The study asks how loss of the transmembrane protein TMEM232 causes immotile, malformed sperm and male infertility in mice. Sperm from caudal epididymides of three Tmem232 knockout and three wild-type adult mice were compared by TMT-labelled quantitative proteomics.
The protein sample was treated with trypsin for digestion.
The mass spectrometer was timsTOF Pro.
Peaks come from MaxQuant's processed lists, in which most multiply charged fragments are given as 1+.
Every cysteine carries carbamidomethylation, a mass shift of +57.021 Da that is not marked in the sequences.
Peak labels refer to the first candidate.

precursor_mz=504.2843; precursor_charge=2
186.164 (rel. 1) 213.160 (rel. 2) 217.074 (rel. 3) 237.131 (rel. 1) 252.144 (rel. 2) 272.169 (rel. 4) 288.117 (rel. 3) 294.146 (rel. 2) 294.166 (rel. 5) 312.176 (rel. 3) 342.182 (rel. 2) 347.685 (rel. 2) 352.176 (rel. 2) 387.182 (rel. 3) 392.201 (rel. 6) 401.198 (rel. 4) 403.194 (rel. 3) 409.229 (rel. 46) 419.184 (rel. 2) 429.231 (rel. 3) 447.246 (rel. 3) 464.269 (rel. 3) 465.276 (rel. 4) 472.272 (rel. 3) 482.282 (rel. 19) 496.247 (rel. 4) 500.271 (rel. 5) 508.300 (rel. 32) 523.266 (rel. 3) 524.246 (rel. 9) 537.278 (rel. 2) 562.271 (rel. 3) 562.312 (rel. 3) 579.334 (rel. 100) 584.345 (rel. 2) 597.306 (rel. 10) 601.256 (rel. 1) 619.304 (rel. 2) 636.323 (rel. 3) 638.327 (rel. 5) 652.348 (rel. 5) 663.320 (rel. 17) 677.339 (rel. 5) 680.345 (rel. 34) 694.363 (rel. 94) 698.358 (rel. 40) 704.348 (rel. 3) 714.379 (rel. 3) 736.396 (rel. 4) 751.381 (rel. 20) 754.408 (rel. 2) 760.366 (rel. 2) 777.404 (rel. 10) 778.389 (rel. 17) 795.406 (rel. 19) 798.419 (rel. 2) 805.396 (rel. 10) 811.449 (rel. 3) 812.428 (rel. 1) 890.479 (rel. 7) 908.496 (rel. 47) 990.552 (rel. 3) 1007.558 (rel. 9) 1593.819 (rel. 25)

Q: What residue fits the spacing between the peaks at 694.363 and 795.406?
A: With a residue mass of 101.048, threonine (T) matches the gap of 101.043.

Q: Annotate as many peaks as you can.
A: y(2) = 272.169, y(3) = 409.229, y(4) = 508.300, y(5) = 579.334, y(6) = 694.363, y(6)++ = 347.685, y(7) = 795.406, y(8) = 908.496, b(2) = 213.160, b(4) = 429.231, b(5) = 500.271, b(7) = 736.396, y(3)-NH3 = 392.201, y(5)-NH3 = 562.312, y(6)-NH3 = 677.339, y(7)-H2O = 777.404, y(7)-NH3 = 778.389, y(8)-H2O = 890.479, a(5) = 472.272, precursor = 1007.558, internal TDA = 288.117, internal HR = 294.166, internal AVHR = 464.269

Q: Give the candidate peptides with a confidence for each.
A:
1. VITDAVHRP (confidence 99%)